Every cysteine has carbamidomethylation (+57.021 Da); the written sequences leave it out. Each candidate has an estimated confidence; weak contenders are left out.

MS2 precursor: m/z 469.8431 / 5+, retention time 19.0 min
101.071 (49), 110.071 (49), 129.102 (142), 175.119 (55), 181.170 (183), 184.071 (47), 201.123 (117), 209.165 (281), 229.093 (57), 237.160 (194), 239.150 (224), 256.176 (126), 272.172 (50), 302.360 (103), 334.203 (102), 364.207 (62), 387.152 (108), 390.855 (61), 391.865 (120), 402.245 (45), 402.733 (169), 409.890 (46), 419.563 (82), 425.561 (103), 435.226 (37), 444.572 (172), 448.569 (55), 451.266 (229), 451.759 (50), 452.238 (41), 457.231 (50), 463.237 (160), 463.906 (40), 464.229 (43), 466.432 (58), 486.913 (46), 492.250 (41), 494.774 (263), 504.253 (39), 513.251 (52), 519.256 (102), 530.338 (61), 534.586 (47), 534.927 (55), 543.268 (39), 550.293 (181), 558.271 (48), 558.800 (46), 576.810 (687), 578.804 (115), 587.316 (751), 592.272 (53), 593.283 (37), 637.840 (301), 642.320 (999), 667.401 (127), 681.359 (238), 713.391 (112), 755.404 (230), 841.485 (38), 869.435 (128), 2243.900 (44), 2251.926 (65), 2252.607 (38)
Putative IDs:
1. VRPSSDLNNSTGQSPHHKVQR via the M+1 peak 0.90
Calculated monoisotopic mass: 2343.1792 Da; Organism: Homo sapiens; Residues whose order the peaks leave open: V1-R2, P3-D6, S14-P15, V19-Q20
Fragment ions:
101.071,immonium Q
110.071,immonium H
175.119,y1
229.093,internal NN
239.150,b2-NH3
256.176,b2
334.203,y5^2
387.152,internal PSSD
402.245,y3
402.733,y6^2
425.561,y11^3
435.226,b8^2
492.250,b9^2
494.774,y8^2
530.338,y4
550.293,y9-NH3^2
558.800,y9^2
578.804,y10-NH3^2
587.316,y10^2
637.840,y11^2
642.320,b6
667.401,y5
681.359,y12^2
755.404,b7

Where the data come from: This one is from Homo sapiens. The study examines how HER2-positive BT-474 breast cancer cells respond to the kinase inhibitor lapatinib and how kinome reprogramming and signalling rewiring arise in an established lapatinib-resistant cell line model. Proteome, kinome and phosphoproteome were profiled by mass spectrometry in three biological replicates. Sample details: material: cultured breast cancer cells. The peptides result from digestion with trypsin. The method of fragmentation was HCD.